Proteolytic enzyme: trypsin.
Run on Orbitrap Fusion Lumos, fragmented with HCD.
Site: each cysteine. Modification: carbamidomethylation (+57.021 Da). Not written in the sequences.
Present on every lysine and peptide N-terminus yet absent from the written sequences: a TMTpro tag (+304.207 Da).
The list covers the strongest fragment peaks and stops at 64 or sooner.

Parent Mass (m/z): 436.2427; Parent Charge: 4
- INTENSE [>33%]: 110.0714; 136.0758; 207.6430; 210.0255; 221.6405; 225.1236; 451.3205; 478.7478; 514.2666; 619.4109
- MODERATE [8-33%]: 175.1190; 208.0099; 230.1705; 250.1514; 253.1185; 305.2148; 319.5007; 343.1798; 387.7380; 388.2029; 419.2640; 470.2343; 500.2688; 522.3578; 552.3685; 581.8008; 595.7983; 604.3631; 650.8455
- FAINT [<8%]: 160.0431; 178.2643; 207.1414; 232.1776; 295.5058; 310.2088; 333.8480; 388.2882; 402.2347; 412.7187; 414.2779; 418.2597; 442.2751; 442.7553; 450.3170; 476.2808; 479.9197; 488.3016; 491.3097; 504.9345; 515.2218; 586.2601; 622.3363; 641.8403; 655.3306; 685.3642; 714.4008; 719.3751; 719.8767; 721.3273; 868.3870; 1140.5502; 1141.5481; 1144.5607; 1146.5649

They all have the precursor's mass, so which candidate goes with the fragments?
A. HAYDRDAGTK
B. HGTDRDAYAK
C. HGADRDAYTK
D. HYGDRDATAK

C - HGADRDAYTK. Matched b and y ions stand at 7 for A, 7 for B, 13 for C and 5 for D.

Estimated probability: 99%
Fragment ions:
  110.07 imm H
  136.08 imm Y
  221.64 b(1)(2+)
  250.15 b(2)(2+)
  305.21 intact tag
  319.50 b(6)(3+)
  343.18 b(4)(2+)
  412.72 b(5)-NH3(2+)
  414.28 a(1)
  442.28 b(1)
  451.32 y(1)
  470.23 b(6)-NH3(2+)
  478.75 b(6)(2+)
  514.27 b(7)(2+)
  552.37 y(2)
  595.80 b(8)(2+)
  622.34 y(8)(2+)
  641.84 y(9)-H2O(2+)
  650.85 y(9)(2+)
  685.36 b(4)